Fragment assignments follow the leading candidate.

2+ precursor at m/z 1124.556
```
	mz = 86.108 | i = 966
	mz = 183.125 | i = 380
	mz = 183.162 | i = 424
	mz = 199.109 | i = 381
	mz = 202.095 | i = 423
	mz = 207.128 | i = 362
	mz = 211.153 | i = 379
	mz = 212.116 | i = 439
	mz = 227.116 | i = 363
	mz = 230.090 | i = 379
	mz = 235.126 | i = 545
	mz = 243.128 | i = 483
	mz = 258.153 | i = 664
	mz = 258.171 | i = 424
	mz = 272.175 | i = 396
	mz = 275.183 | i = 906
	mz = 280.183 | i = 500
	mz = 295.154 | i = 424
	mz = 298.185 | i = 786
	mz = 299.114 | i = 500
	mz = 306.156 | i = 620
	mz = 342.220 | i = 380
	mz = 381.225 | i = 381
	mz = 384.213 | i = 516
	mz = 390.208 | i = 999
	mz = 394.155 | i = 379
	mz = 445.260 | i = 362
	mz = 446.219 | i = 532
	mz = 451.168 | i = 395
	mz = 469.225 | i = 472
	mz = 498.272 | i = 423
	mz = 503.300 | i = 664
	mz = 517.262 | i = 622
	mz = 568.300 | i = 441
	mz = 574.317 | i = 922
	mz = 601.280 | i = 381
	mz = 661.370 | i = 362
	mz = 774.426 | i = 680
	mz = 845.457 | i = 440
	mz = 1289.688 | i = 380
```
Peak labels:
m/z 390.21: y3
m/z 503.30: y4
m/z 574.32: y5
m/z 661.37: y6
m/z 774.43: y7
m/z 845.46: y8
m/z 1289.69: y12
m/z 258.15: y2-17
Rank 1: IIDNSSNQSPISFALSALDQK
Posterior probability: 0.90
Close rivals: nothing close
Bond coverage: 7 of 20; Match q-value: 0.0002; Protein: Flagellar hook-associated protein FlgL (flgL, A0ABD7CBN3); Location: 464-484; Organism: Helicobacter pylori; Precursor neutral mass: 2247.097 Da; Order not shown by the fragments: I1-S9, P10-F13, D19-K21

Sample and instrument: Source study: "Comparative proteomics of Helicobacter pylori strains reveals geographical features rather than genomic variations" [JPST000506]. Experimental condition: organism: Helicobacter pylori. Protease used: trypsin.